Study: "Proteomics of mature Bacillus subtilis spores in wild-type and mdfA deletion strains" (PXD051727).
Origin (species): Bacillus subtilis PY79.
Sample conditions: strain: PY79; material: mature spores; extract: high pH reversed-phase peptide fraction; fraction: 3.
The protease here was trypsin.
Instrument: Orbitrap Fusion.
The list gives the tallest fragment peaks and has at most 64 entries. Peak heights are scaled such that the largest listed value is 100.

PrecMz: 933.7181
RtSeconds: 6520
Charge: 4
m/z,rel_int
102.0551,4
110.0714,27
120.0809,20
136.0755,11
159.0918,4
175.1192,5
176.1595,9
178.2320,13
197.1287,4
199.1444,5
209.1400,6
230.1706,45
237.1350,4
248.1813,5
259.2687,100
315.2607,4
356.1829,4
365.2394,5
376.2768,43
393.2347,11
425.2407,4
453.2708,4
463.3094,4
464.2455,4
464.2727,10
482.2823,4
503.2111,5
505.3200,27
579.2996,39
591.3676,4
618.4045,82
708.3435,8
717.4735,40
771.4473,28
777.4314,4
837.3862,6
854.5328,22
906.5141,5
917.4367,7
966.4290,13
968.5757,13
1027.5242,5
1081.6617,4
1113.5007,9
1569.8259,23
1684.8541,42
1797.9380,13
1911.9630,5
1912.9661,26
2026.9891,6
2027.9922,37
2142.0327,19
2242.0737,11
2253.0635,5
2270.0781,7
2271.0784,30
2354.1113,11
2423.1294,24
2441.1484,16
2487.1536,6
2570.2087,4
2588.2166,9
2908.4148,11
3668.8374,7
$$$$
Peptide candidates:
  (tmt)-YANEEEFVK(tmt)DLDDNEM(ox)SFLNHVLEK(tmt)	90%
Molecular formula: C157[13C]12H258N35[15N]3O54S; Calculated monoisotopic mass: 3730.8645 Da; Mass error: -5.7 ppm; Intensity explained: 38%; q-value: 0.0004; Neutral mass: 3730.843 Da; Residues whose order the peaks leave open: N3-E15, M16-F18
Assignments: y1 at 376.2768, y2 at 505.3200, y3 at 618.4045, y4 at 717.4735, y5 at 854.5328, y6 at 968.5757, y7 at 1081.6617, b1 at 393.2347, b2 at 464.2727, b15 at 2270.0781, b15-17 at 2253.0635, b17-17 at 2487.1536, a1 at 365.2394, imm E at 102.0551, imm H at 110.0714, imm F at 120.0809, imm Y at 136.0755, tag ion at 230.1706